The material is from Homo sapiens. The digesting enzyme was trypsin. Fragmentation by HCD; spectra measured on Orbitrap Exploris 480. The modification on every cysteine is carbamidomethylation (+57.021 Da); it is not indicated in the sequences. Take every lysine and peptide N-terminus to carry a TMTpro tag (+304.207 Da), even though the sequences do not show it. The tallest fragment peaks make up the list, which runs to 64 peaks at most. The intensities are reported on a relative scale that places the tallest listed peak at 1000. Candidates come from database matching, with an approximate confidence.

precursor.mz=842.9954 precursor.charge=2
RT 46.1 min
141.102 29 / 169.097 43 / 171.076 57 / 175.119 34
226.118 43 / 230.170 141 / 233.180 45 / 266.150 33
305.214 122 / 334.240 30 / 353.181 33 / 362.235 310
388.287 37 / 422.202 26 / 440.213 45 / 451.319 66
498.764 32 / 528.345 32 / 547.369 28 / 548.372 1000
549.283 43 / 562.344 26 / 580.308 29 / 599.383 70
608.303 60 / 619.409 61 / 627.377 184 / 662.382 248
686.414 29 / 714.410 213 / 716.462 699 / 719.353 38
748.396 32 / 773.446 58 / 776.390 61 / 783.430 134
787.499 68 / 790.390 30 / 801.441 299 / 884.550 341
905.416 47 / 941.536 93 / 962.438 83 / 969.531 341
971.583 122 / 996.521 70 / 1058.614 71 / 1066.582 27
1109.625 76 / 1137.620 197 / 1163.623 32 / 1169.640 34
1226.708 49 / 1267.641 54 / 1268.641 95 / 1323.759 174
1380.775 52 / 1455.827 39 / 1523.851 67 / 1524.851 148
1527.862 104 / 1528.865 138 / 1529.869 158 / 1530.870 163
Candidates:
  GPPASSPAPAPK, 99%
Mods: only the fixed ones | Precursor mass error: -2.5 ppm | Intensity explained: 72% | Backbone bonds with an ion: 10 of 11
Fragment assignments:
| m/z | ion |
|---|---|
| 141.102 | PA-28 internal |
| 169.097 | PA internal |
| 266.150 | PPA internal |
| 305.214 | whole tag |
| 334.240 | a(1) |
| 353.181 | PPAS internal |
| 362.235 | b(1) |
| 440.213 | PPASS internal |
| 451.319 | y(1) |
| 528.345 | a(3) |
| 548.372 | y(2) |
| 599.383 | a(4) |
| 619.409 | y(3) |
| 627.377 | b(4) |
| 662.382 | y(11)(2+) |
| 686.414 | a(5) |
| 714.410 | b(5) |
| 716.462 | y(4) |
| 773.446 | a(6) |
| 783.430 | b(6)-18 |
| 787.499 | y(5) |
| 801.441 | b(6) |
| 884.550 | y(6) |
| 941.536 | a(8) |
| 969.531 | b(8) |
| 971.583 | y(7) |
| 1058.614 | y(8) |
| 1066.582 | b(9) |
| 1109.625 | a(10) |
| 1137.620 | b(10) |
| 1226.708 | y(10) |
| 1323.759 | y(11) |